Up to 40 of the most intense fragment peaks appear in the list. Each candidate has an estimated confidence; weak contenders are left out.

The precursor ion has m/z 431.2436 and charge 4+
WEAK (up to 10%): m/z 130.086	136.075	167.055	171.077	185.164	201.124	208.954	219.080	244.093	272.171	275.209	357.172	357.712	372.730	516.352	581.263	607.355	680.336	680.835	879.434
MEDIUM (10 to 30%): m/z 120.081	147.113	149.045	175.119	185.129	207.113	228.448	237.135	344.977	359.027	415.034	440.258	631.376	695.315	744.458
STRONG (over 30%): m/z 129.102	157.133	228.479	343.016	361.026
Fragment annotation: 147.113 is y(1) +K; 275.209 is y(2) +K; 516.352 is y(4) +QL; 631.376 is y(5) +D; 744.458 is y(6) +I; 185.129 is b(2) +AI; 879.434 is b(8); 129.102 is y(1)-18; 130.086 is y(1)-17; 157.133 is a(2)
First choice: AIVHQTDNVIDQLKK (0.99)
Modified residues: none
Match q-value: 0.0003
Precursor neutral mass: 1720.945 Da

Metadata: Material from Homo sapiens was analysed. Sample details: strain: HEK-293T; material: nuclear extract; extract: mNeonGreen-Trap immunoprecipitation. The sample was digested using trypsin. Mass spectrometer Orbitrap Exploris 480, fragmentation HCD.